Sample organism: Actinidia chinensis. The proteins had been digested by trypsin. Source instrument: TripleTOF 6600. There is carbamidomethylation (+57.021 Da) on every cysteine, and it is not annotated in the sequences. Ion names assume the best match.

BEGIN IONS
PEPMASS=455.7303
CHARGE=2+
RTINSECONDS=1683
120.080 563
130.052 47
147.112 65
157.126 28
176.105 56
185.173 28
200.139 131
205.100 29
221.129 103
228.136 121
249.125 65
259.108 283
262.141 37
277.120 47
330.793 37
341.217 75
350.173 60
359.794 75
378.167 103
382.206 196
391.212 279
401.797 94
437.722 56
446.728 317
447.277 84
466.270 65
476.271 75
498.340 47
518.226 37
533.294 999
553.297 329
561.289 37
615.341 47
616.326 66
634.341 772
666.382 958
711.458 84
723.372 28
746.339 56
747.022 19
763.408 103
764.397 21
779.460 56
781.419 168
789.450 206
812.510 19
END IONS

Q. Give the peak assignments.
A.
147.112: y1
262.141: y2
476.271: y4
533.294: y5
634.341: y6
781.419: y7
391.212: y7 2+
130.052: b1
277.120: b2
378.167: b3
616.326: y6-H2O
763.408: y7-H2O
764.397: y7-NH3
382.206: y7-H2O 2+
259.108: b2-H2O
518.226: b5-H2O
746.339: b7-H2O
249.125: a2
350.173: a3
446.728: prec-H2O 2+
120.080: imm(F)

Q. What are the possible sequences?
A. [Acetyl]-SFTGTLDK [confident]

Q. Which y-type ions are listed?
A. y1, y2, y4, y5, y6 and y7.

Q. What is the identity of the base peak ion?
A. Peak m/z 533.294 -> y5: the last 5 residues (GTLDK), charge 1+.

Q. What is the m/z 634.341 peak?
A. The signal at m/z 634.341 corresponds to y6, namely the last 6 residues (TGTLDK), charge 1+.